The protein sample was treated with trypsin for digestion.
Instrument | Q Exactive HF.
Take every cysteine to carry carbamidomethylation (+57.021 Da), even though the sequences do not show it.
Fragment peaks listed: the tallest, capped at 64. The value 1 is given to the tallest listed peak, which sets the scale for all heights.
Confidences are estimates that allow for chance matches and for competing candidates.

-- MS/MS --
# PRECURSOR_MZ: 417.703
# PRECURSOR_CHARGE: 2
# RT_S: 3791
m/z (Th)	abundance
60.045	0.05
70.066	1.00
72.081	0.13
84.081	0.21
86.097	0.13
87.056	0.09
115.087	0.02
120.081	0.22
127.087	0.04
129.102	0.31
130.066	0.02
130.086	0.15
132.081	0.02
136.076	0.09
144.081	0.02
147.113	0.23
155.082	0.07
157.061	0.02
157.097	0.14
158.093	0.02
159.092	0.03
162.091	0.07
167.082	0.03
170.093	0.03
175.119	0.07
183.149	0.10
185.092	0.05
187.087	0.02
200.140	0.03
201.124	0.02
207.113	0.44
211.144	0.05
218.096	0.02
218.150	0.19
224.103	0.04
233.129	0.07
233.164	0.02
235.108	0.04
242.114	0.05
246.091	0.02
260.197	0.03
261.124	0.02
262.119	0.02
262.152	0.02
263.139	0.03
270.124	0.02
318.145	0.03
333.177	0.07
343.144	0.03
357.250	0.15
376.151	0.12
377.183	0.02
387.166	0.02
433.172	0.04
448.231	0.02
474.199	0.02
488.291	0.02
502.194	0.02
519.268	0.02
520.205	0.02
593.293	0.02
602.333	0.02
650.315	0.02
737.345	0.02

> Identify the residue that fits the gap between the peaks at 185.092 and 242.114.
A difference of 57.022 is observed; it matches glycine (G), residue mass 57.021.

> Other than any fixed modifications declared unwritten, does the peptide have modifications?
No.

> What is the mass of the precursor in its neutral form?
Mass (neutral) 833.391 Da, computed as (m/z − 1.00728) × 2.

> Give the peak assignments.
y1 147.11; y2 218.15; y3 333.18; y5 593.29; y6 650.32; y7 737.35; b2 185.09; b3 242.11; y1-18 129.10; y1-17 130.09; y2-18 200.14; y2-17 201.12; b2-18 167.08; b3-18 224.10; a2 157.10; int(GP-28) 127.09; int(GP) 155.08; int(PY-28) 233.13; int(PY) 261.12; int(GPY) 318.15; int(PYD) 376.15; int(GPYD) 433.17; imm. S 60.05; imm. P 70.07; imm. K-17 84.08; imm. Y 136.08

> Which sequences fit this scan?
PSGPYDAK (firm)

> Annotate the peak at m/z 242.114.
m/z 242.114 corresponds to b3, i.e. the first 3 residues (PSG), charge 1+.